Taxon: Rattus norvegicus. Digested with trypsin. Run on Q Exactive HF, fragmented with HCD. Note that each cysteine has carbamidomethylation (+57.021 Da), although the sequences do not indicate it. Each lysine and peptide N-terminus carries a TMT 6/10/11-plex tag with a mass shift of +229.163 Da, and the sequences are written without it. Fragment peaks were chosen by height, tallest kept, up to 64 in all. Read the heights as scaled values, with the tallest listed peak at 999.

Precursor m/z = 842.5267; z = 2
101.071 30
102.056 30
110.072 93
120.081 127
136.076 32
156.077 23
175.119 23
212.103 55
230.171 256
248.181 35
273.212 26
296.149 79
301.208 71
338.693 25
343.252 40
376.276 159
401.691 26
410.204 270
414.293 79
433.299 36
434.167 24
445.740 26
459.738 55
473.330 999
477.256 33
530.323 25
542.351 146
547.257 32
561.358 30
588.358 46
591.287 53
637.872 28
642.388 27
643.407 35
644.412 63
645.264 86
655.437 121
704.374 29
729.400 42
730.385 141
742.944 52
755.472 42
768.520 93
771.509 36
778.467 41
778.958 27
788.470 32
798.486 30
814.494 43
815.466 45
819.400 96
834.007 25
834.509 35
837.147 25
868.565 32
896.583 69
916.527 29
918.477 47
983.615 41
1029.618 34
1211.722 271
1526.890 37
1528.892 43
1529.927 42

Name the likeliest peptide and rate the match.
ALQILQSIDPK
Reliability: very strong, 99%

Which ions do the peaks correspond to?
473.330: y2, 1211.722: b9, 230.171: intact tag, 376.276: y1, 542.351: b3, 655.437: b4, 768.520: b5, 414.293: b2, 301.208: b1, 896.583: b6, 588.358: y3, 983.615: b7, 834.509: parent-NH3^2 13C, 1029.618: y7, 788.470: y5, 101.071: Q immonium, 916.527: y6, 273.212: a1, 834.007: parent-NH3^2

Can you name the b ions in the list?
b1, b2, b3, b4, b5, b6, b7 and b9.

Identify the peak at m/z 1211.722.
The ion at m/z 1211.722 is b9, corresponding to the first 9 residues (ALQILQSID), charge 1+.

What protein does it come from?
Signal transducing adapter molecule 2 (Stam2, Q5XHY7), residues 300 to 310.